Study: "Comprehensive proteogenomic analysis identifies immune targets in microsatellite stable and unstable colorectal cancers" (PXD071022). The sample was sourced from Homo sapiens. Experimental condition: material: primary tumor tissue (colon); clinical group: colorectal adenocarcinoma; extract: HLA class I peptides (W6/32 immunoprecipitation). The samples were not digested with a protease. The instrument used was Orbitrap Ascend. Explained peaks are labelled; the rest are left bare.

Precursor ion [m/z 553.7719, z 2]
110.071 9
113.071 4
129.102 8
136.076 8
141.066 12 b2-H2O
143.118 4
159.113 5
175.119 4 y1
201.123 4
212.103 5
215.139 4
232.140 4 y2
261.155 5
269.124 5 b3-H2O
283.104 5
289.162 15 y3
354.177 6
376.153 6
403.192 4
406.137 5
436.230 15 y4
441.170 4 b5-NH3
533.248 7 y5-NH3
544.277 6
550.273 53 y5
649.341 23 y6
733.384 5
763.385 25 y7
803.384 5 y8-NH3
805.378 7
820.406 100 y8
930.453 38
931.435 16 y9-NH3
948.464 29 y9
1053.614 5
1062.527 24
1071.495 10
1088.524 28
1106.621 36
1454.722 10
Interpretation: GTQGNVNFGGR
Confidence: 0.99
PTMs: none | Monoisotopic mass: 1105.5265 Da | Share of listed intensity explained: 56% | Bond coverage: 9 of 10 | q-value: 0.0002 | Source protein: Tyrosine-protein kinase SYK (SYK, P43405) | Location: 263-273 | Species: Homo sapiens | Observed mass: 1105.529 Da | Stretches of unproven order: G1-T2